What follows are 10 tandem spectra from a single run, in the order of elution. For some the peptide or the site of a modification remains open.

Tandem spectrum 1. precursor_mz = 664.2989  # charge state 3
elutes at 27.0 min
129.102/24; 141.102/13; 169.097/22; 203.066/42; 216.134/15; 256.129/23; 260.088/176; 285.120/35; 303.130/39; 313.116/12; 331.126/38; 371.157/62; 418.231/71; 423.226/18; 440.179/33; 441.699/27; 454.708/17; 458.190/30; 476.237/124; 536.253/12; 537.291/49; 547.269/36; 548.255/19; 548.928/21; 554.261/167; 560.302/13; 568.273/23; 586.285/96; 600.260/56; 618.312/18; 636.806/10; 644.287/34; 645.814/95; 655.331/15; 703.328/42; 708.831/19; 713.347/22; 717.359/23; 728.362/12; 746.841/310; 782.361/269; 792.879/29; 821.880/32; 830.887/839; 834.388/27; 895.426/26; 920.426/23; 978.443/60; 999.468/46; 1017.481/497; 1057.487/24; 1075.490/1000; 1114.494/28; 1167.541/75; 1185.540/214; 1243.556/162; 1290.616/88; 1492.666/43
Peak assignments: no assignments
First choice: not identified

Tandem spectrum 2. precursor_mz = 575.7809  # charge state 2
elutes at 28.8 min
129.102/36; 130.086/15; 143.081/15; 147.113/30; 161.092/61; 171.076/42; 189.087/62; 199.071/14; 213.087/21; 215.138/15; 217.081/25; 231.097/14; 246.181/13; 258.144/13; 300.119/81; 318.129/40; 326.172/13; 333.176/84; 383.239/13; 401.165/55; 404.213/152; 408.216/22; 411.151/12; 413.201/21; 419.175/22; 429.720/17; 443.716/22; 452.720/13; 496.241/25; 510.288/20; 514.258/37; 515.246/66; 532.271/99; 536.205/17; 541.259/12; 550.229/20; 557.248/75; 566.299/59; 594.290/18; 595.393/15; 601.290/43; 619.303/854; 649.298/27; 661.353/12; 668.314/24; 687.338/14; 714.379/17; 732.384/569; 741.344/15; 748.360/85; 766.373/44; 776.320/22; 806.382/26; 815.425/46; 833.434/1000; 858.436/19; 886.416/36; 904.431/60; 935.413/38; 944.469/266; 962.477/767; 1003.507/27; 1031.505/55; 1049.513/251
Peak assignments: 129.102 -> y1-H2O, 130.086 -> y1-NH3, 147.113 -> y1, 161.092 -> a2, 171.076 -> b2-H2O, 189.087 -> b2, 199.071 -> internal SE-H2O, 213.087 -> internal ET-H2O, 215.138 -> internal TL, 217.081 -> internal SE, 231.097 -> internal ET, 258.144 -> y2-H2O, 300.119 -> b3-H2O, 318.129 -> b3, 333.176 -> y3, 401.165 -> b4-H2O, 404.213 -> y4, 408.216 -> y8-H2O++, 419.175 -> b4, 515.246 -> y5-NH3, 714.379 -> y7-H2O, 732.384 -> y7, 815.425 -> y8-H2O, 833.434 -> y8, 944.469 -> y9-H2O, 962.477 -> y9, 1031.505 -> y10-H2O, 1049.513 -> y10
First choice: TSETLSQAGQ[+0.9840]K
How sure: confident, 98%
PTMs: deamidation on Q10
Molecular formula: C46H79N13O21
Theoretical neutral mass: 1149.5513 Da
From protein: Tumor protein D52 (TPD52, P55327)
Position in protein: 139-149
Taxon: Homo sapiens

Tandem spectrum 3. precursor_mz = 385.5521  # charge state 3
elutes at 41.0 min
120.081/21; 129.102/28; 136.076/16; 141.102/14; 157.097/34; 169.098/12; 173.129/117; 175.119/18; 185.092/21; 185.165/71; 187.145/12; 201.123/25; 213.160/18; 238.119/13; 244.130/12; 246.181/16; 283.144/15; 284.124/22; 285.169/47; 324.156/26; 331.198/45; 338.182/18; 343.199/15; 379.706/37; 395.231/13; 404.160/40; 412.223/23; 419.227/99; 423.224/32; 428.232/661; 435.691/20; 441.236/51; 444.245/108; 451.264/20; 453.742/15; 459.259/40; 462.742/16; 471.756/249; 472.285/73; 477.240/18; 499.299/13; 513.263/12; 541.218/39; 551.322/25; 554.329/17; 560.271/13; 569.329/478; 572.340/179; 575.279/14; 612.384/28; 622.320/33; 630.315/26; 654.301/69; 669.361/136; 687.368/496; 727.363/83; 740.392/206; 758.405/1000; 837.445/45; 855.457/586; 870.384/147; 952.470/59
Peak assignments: 129.102 -> y1-H2O, 141.102 -> internal PA-CO, 157.097 -> internal SP-CO, 169.098 -> internal PA, 173.129 -> internal LS-CO, 185.092 -> internal SP, 185.165 -> a2, 201.123 -> internal LS, 213.160 -> b2, 244.130 -> internal DK, 246.181 -> y2, 284.124 -> internal PAD, 343.199 -> y3, 379.706 -> y7++, 412.223 -> internal PADK, 419.227 -> y8-H2O++, 428.232 -> y8++, 444.245 -> y4, 462.742 -> y9-H2O++, 554.329 -> y5-H2O, 572.340 -> y5, 669.361 -> y6-H2O, 687.368 -> y6, 740.392 -> y7-H2O, 758.405 -> y7, 837.445 -> y8-H2O, 855.457 -> y8
First choice: VLSPADKTN[-17.0265]VK
How sure: likely, 75%
Other candidates: another sequence or form - unlikely, 25%

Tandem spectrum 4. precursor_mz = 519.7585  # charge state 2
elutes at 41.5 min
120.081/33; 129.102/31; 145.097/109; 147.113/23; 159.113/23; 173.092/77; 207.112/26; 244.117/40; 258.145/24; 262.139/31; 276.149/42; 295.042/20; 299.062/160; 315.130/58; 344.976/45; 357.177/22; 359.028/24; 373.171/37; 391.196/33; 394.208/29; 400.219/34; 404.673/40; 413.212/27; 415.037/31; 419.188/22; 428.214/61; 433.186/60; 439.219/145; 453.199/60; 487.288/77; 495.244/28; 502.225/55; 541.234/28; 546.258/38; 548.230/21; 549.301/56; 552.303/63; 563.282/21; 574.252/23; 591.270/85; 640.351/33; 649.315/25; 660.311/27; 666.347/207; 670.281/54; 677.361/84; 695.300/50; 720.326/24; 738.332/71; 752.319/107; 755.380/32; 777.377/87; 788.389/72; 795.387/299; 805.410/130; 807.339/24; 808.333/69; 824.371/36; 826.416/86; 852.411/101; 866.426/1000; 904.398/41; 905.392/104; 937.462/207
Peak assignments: 129.102 -> y1-H2O, 145.097 -> a2, 147.113 -> y1, 173.092 -> b2, 258.145 -> y2-H2O, 315.130 -> internal AQ[+0.9840]N, 357.177 -> internal Q[+0.9840]NL, 373.171 -> b4, 391.196 -> internal NLY, 428.214 -> internal AQ[+0.9840]NL, 439.219 -> y3, 552.303 -> y4, 649.315 -> y5-NH3, 666.347 -> y5, 777.377 -> y6-H2O, 795.387 -> y6, 866.426 -> y7, 937.462 -> y8
First choice: TAAQ[+0.9840]NLYEK
How sure: confident, 99%
PTMs: deamidation on Q4
Molecular formula: C45H71N11O17
Theoretical neutral mass: 1037.5029 Da
From protein: Apolipoprotein C-II (APOC2, P02655)
Position in protein: 53-61
Taxon: Homo sapiens

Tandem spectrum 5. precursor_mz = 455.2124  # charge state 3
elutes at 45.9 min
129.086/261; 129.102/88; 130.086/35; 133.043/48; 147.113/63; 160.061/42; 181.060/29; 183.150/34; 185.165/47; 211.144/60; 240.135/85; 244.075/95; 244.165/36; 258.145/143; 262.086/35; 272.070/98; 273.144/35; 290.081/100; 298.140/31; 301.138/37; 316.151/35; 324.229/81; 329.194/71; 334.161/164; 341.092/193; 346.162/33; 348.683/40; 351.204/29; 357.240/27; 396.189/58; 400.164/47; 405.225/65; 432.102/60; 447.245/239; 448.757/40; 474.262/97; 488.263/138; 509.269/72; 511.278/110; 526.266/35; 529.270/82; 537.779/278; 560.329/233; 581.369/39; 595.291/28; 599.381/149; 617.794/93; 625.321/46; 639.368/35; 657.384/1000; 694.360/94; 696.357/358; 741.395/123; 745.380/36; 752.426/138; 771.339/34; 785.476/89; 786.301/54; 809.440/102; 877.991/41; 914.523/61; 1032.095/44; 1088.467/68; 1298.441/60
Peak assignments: no assignments
First choice: unidentified

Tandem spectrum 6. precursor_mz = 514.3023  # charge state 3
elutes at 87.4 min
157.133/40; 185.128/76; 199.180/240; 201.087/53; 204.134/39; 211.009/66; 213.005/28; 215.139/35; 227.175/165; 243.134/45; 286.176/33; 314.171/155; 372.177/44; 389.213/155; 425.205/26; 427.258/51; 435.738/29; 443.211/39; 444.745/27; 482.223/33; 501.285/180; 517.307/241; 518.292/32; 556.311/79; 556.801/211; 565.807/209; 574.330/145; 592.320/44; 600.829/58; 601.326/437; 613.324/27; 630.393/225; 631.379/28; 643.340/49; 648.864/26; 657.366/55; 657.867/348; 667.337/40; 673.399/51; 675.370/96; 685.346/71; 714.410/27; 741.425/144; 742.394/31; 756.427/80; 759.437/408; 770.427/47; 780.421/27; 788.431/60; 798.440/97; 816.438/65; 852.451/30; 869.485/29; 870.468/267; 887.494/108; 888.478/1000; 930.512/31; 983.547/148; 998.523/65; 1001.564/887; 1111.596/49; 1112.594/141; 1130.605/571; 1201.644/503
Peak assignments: 157.133 -> internal LA-CO, 185.128 -> internal LA, 199.180 -> a2, 201.087 -> internal AE, 204.134 -> y2, 215.139 -> internal EL-CO, 227.175 -> b2, 243.134 -> internal EL, 314.171 -> internal LAE, 372.177 -> internal ELE, 389.213 -> y4, 427.258 -> internal LLAE, 435.738 -> y8-H2O++, 443.211 -> internal AELE, 444.745 -> y8++, 501.285 -> y9++, 517.307 -> y5, 556.801 -> y10-H2O++, 565.807 -> y10++, 592.320 -> y11-H2O++, 601.326 -> y11++, 630.393 -> y6, 648.864 -> y12-H2O++, 657.867 -> y12++, 714.410 -> y13++, 759.437 -> y7, 870.468 -> y8-H2O, 888.478 -> y8, 983.547 -> y9-H2O, 1001.564 -> y9, 1112.594 -> y10-H2O, 1130.605 -> y10, 1201.644 -> y11
First choice: ILLAELEQ[+0.9840]LKGQGK
How sure: confident, 99%
PTMs: deamidation on Q8
Molecular formula: C69H121N17O22
Theoretical neutral mass: 1539.8872 Da
From protein: Vimentin (VIM, P08670)
Position in protein: 130-143
Taxon: Homo sapiens

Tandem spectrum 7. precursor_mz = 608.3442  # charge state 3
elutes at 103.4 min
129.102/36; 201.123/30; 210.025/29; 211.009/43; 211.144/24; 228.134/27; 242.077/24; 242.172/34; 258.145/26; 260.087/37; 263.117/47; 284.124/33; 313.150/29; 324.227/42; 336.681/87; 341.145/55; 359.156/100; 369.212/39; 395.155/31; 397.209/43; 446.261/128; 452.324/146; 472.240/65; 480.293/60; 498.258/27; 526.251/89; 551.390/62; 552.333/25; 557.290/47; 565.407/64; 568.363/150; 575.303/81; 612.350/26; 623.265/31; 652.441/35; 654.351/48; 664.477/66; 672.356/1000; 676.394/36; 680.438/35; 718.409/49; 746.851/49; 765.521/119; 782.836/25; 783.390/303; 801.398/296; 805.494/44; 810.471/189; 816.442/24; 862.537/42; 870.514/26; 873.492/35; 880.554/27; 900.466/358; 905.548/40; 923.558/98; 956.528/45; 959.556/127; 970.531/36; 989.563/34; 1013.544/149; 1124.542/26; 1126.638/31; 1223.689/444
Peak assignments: 129.102 -> y1-H2O, 201.123 -> internal TV, 211.144 -> internal PL, 242.077 -> b2-H2O, 258.145 -> y2-H2O, 260.087 -> b2, 284.124 -> internal PEG, 324.227 -> internal PLL, 336.681 -> y6++, 341.145 -> b3-H2O, 359.156 -> b3, 397.209 -> internal PEGL, 446.261 -> y4, 452.324 -> internal IKPL, 472.240 -> b4, 526.251 -> internal PEGLE, 557.290 -> y5-H2O, 575.303 -> y5, 612.350 -> y11++, 654.351 -> y6-H2O, 672.356 -> y6, 676.394 -> y12++, 783.390 -> y7-H2O, 801.398 -> y7, 810.471 -> b7, 900.466 -> y8, 905.548 -> b8-H2O, 923.558 -> b8, 1013.544 -> y9, 1126.638 -> y10, 1223.689 -> y11
First choice: [+43.0058]-DTVIKPLLVEPEGLEK
How sure: probable, 85%
Other candidates: another sequence or form - unlikely, 15%
PTMs: carbamylation on the N-terminus
Molecular formula: C82H139N19O27
Theoretical neutral mass: 1822.0088 Da
From protein: Alpha-2-macroglobulin (A2M, P01023)
Position in protein: 897-912
Taxon: Homo sapiens

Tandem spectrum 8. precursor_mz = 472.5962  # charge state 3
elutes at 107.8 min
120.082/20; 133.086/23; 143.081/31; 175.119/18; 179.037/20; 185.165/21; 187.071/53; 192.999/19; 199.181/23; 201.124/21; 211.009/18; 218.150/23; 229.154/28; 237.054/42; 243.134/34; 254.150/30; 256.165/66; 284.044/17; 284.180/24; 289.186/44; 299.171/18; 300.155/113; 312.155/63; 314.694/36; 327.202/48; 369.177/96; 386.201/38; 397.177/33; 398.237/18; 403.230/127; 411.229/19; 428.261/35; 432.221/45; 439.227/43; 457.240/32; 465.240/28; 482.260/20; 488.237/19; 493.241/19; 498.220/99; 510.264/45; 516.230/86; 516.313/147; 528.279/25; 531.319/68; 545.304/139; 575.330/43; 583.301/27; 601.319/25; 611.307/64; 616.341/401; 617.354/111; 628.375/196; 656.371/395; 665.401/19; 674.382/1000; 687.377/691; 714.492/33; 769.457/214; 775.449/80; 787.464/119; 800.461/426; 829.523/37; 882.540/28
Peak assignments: 143.081 -> internal AA, 187.071 -> internal GE, 201.124 -> y2-NH3, 218.150 -> y2, 243.134 -> internal EL, 289.186 -> y3, 299.171 -> internal LNA, 300.155 -> internal LGE, 312.155 -> b3-H2O, 369.177 -> b4-H2O, 386.201 -> y4-NH3, 403.230 -> y4, 488.237 -> a5, 498.220 -> b5-H2O, 516.230 -> b5, 516.313 -> y5, 611.307 -> b6-H2O, 617.354 -> y6, 656.371 -> y7-H2O, 674.382 -> y7, 769.457 -> y8-H2O, 787.464 -> y8, 882.540 -> y9-H2O
First choice: Q[+0.9840]SLGELIGTLNAAK
How sure: confident, 98%
PTMs: deamidation on Q1
Molecular formula: C61H106N16O22
Theoretical neutral mass: 1414.7668 Da
From protein: Triosephosphate isomerase (TPI1, P60174)
Position in protein: 20-33
Taxon: Homo sapiens

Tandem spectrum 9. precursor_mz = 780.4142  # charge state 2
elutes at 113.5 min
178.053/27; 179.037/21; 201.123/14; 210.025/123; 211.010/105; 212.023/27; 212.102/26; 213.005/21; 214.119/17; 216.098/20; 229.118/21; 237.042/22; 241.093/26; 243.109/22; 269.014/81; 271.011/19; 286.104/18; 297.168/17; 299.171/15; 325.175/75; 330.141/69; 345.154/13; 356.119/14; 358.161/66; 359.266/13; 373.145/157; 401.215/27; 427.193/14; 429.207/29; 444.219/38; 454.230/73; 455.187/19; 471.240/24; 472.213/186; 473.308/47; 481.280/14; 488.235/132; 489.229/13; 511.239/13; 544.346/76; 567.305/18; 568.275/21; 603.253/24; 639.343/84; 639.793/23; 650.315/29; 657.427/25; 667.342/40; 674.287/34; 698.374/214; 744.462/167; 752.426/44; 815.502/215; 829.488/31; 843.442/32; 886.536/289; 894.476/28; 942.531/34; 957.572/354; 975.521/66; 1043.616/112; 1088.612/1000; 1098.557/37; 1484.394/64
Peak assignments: 201.123 -> internal SI, 214.119 -> internal NV, 241.093 -> b2-H2O, 243.109 -> internal QN, 299.171 -> internal IAN, 345.154 -> a3, 356.119 -> b3-NH3, 359.266 -> y3, 373.145 -> b3, 444.219 -> a4, 455.187 -> b4-NH3, 472.213 -> b4, 473.308 -> y4, 544.346 -> y5, 603.253 -> b5, 657.427 -> y6, 674.287 -> b6, 744.462 -> y7, 815.502 -> y8, 886.536 -> y9, 957.572 -> y10, 1088.612 -> y11
First choice: [+43.0058]-SQNVMAAASIANIVK
How sure: probable, 90%
PTMs: carbamylation on the N-terminus
Molecular formula: C65H114N20O22S
Theoretical neutral mass: 1558.8137 Da
From protein: T-complex protein 1 subunit alpha (TCP1, P17987)
Position in protein: 19-33
Taxon: Homo sapiens

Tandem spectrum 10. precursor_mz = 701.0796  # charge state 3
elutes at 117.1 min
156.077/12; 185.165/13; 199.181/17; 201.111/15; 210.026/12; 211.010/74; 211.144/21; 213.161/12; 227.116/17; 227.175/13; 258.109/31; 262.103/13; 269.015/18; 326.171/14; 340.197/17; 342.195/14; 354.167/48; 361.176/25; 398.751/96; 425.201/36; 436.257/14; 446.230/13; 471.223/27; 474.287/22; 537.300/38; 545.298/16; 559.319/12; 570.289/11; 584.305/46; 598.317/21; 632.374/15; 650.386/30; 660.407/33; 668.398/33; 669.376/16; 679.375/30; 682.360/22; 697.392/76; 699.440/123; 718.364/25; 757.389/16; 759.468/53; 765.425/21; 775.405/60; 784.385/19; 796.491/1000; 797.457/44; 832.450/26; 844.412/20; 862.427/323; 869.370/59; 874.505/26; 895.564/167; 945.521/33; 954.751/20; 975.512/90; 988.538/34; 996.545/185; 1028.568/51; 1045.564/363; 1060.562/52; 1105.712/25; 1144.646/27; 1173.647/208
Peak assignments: 185.165 -> a2, 199.181 -> internal LL-CO, 211.144 -> internal PL, 213.161 -> b2, 227.175 -> internal LL, 258.109 -> internal QQ[+0.9840], 326.171 -> internal DPL, 398.751 -> y7++, 436.257 -> internal PPQL, 471.223 -> internal VNQQ[+0.9840], 584.305 -> b5, 632.374 -> internal PLVPPQ, 650.386 -> internal PPQLTI, 679.375 -> b6-H2O, 697.392 -> b6, 699.440 -> y6, 759.468 -> y14++, 796.491 -> y7, 895.564 -> y8, 996.545 -> b9, 1105.712 -> y10
First choice: LVNQQ[+0.9840]LLADPLVPPQLTIK
How sure: possible, 40%
Other candidates: LVNQ[+0.9840]QLLADPLVPPQLTIK - unlikely, 30%; LVN[+0.9840]QQLLADPLVPPQLTIK - unlikely, 20%
These differ only in where the modification sits.
From protein: NADH-ubiquinone oxidoreductase 75 kDa subunit, mitochondrial (NDUFS1, P28331)
Position in protein: 674-692
Taxon: Homo sapiens

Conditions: Sample from Homo sapiens. Pilot study testing whether label-free phosphoproteome and total proteome profiling of small pre-treatment synovial biopsies from treatment-naive early rheumatoid arthritis patients can distinguish histological pathotypes and active kinase signalling. Eight biopsies were analysed, four of lymphoid and four of myeloid pathotype, and phosphosites were also correlated with clinical scores. Sample details: material: synovial tissue biopsy; clinical group: rheumatoid arthritis, lymphoid pathotype; treatment: none (treatment-naive); extract: total proteome. The digesting enzyme was trypsin. The instrument used was Q Exactive.